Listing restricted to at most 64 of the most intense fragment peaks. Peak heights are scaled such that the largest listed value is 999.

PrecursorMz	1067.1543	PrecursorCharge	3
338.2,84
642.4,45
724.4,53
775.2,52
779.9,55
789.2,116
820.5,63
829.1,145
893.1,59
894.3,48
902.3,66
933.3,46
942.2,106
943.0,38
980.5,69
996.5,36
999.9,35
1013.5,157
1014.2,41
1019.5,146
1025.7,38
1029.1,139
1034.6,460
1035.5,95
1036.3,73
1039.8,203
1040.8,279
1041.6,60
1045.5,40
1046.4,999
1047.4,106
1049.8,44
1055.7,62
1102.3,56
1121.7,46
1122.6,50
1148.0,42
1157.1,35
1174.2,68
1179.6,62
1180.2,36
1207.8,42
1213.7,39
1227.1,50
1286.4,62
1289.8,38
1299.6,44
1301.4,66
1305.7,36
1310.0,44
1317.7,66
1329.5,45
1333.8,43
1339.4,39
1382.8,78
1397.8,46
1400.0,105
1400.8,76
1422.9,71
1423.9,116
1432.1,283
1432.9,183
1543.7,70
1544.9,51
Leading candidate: [TMT6plex]-AELSYRGPVSGT[Phospho]EPEPVYSM[Oxidation]EAADYR (confidence 60%); alternatively [TMT6plex]-AELSYRGPVS[Phospho]GTEPEPVYSM[Oxidation]EAADYR (confidence 20%)
Taxon: Homo sapiens
Ions assigned for the leading candidate:
338.2: y2
724.4: y6
1317.7: y11
1543.7: y13
829.1: b13++
942.2: b15++
1432.1: b24++
1299.6: y11-H2O
779.9: b13-H3PO4++
893.1: b15-H3PO4++
1382.8: b24-H3PO4++
1039.8: b17++ or y18-H2O++
1034.6: precursor-H3PO4+++
1544.9: y13 isotope

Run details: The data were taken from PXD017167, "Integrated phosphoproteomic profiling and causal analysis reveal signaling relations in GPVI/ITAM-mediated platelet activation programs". Material from Homo sapiens was analysed. Sample conditions: material: washed platelets; clinical group: healthy; extract: phosphotyrosine immunoaffinity enriched peptides. Digestion was done with trypsin. MS/MS on Orbitrap Fusion ETD, fragmentation by CID. The fragment scans are low resolution (about ±0.5 m/z).